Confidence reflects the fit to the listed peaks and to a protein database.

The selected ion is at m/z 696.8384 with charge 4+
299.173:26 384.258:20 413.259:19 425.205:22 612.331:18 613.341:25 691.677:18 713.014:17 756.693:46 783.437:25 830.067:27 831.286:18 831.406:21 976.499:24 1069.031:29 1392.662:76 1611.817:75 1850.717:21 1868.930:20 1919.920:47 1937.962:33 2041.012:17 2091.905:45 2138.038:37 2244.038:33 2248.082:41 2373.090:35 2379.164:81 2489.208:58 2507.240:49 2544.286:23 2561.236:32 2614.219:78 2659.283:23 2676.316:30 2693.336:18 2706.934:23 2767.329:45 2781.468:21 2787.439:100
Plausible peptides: no reliable match
Precursor neutral mass: 2783.324 Da

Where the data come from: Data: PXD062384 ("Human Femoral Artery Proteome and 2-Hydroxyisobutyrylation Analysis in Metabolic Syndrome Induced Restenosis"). Source organism: Homo sapiens. Protein digestion was performed with trypsin. The instrument was timsTOF Pro. Charge deconvolution was applied to those fragments whose charge was readable.